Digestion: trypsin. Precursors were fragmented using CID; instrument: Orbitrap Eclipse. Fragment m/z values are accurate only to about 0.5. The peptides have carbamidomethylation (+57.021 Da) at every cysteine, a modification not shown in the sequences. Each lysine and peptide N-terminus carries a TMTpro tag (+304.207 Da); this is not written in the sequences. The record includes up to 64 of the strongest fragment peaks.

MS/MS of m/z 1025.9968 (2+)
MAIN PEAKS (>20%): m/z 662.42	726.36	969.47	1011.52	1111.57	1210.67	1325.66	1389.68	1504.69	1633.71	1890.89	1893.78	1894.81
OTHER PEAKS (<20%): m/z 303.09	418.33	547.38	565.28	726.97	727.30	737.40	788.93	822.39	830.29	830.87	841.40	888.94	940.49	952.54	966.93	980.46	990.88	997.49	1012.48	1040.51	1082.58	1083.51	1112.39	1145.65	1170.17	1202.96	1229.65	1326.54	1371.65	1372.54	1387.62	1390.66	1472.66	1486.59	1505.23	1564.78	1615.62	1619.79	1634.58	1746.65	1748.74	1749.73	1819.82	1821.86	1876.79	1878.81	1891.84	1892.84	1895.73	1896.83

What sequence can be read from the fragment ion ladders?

Neutral precursor mass: 2049.979 Da, from m/z 1025.9968 at charge 2+.

y ladder (C-terminus first), start = water + proton (19.018):
y2 303.09: +284.07 = a gap (could be F + H, or H + M(+15.99), or Q + R, in either order)
y 726.36: +423.27 = a gap that this step does not resolve
y 841.40: +115.04 = D
y 940.49: +99.09 = V
y 1011.52: +71.03 = A
y 1082.58: +71.06 = A
y 1229.65: +147.07 = F
y 1389.68: +160.03 = C(+57.02)
y 1504.69: +115.01 = D
y 1633.71: +129.02 = E
MH+ minus the last y ion: 417.28 = L/I with the terminal +304.21

Stepping through the b ions from the N-terminus, beginning from a proton (1.007):
b1 418.33: +417.32 = L/I with the terminal +304.21
b2 547.38: +129.05 = E
b3 662.42: +115.04 = D
b4 822.39: +159.97 = C(+57.02)
b5 969.47: +147.08 = F
b6 1040.51: +71.04 = A
b7 1111.57: +71.06 = A
b8 1210.67: +99.10 = V
b9 1325.66: +114.99 = D
b10 1472.66: +147.00 = F
b11 1619.79: +147.13 = F
b12 1748.74: +128.95 = E
b13 1876.79: +128.05 = Q
From: last b ion; to: whole peptide (MH+ - H2O); difference: 156.19 = R

The peptide in the match is LEDCFAAVDFFEQR, at 2049.979 Da by calculation. Note that the steps do not separate L from I.

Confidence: 99%
Matched peaks: y2 = 303.09 | b1 = 418.33 | b2 = 547.38 | b3 = 662.42 | y5 = 726.36 | b4 = 822.39 | y6 = 841.40 | y7 = 940.49 | b5-NH3 = 952.54 | b5 = 969.47 | y8 = 1011.52 | b6 = 1040.51 | y9 = 1082.58 | y9 isotope = 1083.51 | b7 = 1111.57 | b7 isotope = 1112.39 | b8 = 1210.67 | y10 = 1229.65 | b9 = 1325.66 | b9 isotope = 1326.54 | y11-H2O = 1371.65 | y11-NH3 = 1372.54 | y11 = 1389.68 | y11 isotope = 1390.66 | b10 = 1472.66 | y12-H2O = 1486.59 | y12 = 1504.69 | y13-H2O = 1615.62 | b11 = 1619.79 | y13 = 1633.71 | y13 isotope = 1634.58 | b12 = 1748.74 | b12 isotope = 1749.73 | b13 = 1876.79